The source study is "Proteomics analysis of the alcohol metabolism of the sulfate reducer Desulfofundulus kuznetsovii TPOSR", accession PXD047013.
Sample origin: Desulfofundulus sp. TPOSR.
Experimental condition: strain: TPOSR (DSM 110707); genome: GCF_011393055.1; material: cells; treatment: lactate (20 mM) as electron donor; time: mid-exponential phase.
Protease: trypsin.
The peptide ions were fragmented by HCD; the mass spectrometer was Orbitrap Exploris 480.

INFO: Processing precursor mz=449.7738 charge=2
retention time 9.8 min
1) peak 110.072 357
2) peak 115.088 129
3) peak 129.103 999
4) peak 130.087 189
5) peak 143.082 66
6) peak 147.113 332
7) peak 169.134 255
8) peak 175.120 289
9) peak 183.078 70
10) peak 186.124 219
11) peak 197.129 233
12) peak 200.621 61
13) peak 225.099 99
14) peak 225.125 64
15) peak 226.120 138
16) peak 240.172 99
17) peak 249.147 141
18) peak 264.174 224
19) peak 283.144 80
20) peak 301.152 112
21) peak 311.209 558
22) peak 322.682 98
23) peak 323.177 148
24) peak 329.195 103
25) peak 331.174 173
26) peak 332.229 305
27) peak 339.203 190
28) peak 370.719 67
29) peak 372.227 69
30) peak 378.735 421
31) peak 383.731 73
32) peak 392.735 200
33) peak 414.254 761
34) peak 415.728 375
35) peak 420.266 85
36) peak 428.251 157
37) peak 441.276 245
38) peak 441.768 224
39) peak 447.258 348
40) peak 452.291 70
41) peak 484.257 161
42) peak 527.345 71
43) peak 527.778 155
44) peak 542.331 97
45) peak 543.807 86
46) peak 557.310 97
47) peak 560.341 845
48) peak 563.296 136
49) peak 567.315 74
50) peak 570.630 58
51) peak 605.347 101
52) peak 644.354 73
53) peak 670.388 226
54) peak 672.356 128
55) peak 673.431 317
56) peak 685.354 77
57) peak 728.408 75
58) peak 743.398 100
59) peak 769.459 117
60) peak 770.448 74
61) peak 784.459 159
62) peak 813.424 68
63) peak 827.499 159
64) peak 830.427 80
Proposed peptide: AAT(-18.01)LIDGKK - high
Formula: C40H71N11O12; Error: +5.2 ppm; Explained intensity: 49%; Cleavages seen: 7 of 8; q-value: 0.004; Order taken from the database: G7-K8
Fragment ions: 129.103 -> y_1-H2O+, 560.341 -> y_5+, 414.254 -> y_8++, 311.209 -> a_4+, 378.735 -> y_7++, 447.258 -> y_4+, 147.113 -> y_1+, 673.431 -> y_6+, 332.229 -> y_3+, 339.203 -> b_4+, 130.087 -> y_1-NH3+, 827.499 -> y_8+, 226.120 -> b_3+, 115.088 -> a_2+, 301.152 -> DGK internal, 542.331 -> y_5-H2O+, 567.315 -> b_6+, 452.291 -> b_5+, 143.082 -> b_2+